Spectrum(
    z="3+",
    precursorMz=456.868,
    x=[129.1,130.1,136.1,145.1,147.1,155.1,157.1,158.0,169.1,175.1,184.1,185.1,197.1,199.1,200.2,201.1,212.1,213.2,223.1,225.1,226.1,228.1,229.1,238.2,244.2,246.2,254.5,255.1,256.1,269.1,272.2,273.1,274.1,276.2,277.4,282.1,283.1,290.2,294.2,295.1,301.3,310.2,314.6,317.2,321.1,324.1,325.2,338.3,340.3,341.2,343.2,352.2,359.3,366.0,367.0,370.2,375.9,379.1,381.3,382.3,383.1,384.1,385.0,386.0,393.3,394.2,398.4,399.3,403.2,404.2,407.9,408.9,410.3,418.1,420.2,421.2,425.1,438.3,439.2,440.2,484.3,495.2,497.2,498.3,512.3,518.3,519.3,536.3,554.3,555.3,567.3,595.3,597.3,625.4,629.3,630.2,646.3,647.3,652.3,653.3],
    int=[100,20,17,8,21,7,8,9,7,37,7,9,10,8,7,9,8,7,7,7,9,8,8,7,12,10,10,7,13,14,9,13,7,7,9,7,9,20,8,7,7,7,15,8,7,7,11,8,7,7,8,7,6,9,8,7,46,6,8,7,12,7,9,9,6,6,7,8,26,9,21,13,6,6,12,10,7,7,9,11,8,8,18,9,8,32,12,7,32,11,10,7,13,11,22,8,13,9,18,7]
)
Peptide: RVS[Phospho]GDGAQDLDR, probability 99%
Mods: phosphorylation on S3
Chemical formula: C50H86N19O24P
Calculated monoisotopic mass: 1367.5831 Da
Intensity explained: 35%
Cleavages seen: 8 of 11
From protein: Insulin receptor substrate 2 (Irs2, P81122)
Taxon: Mus musculus
Precursor neutral mass: 1367.582 Da
Assignments: 129.1 a1+, 175.1 y1+, 554.3 b6-H3PO4+, 518.3 y4+, 403.2 y3+, 629.3 y5-NH3+, 290.2 y2+, 652.3 b6+, 497.2 b5-H3PO4+, 646.3 y5+, 256.1 b2+, 519.3 y4+ 13C, 555.3 b6-H3PO4+ 13C, 325.2 b3-H3PO4+, 404.2 y3+ 13C, 272.2 y2-H2O+, 630.2 y5-NH3+ 13C, 157.1 y1-H2O+, 595.3 b5+, 653.3 b6+ 13C

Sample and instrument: The sample material stems from Mus musculus. Analysis was carried out on Orbitrap Fusion Lumos. MS2 resolution: low (0.5 m/z tolerance).